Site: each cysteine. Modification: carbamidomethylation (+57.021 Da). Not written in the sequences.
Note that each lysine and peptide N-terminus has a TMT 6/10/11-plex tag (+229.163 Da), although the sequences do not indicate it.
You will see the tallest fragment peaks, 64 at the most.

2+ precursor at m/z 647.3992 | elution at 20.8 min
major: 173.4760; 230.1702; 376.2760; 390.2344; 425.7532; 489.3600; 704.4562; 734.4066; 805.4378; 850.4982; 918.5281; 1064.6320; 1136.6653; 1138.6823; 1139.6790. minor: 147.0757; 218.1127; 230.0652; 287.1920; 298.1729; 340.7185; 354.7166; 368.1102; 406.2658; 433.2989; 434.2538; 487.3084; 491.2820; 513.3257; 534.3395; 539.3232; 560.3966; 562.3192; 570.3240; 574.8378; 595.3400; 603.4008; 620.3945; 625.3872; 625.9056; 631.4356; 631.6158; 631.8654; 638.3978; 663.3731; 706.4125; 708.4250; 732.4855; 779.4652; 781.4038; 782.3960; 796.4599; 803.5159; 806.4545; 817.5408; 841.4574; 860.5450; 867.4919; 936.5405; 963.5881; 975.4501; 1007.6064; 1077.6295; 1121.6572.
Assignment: GFGATAALK
Confidence: near certain, 99%
Elemental formula: C54[13C]8H102N12[15N]2O15
Explained intensity: 35%
Bonds covered: 8 of 8
From protein: Elongation factor 3 (CHLRE_04g222700v5, A8ISZ1)
Protein positions: 58-66
Residues the ladder does not order: none
Peak labels:
376.28,y1
489.36,y2
560.40,y3
631.44,y4
732.49,y5
803.52,y6
860.55,y7
1007.61,y8
287.19,b1
434.25,b2
491.28,b3
562.32,b4
663.37,b5
734.41,b6
805.44,b7
918.53,b8
406.27,a2
706.41,a6
638.40,precursor-H2O++
230.17,cleaved tag

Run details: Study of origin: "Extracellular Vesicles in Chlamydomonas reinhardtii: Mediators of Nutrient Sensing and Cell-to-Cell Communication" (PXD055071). Species: Chlamydomonas reinhardtii. Sample conditions: material: extracellular vesicles from culture medium. The enzyme used for digestion was trypsin. Instrument used: Orbitrap Fusion. Fragmentation used: HCD.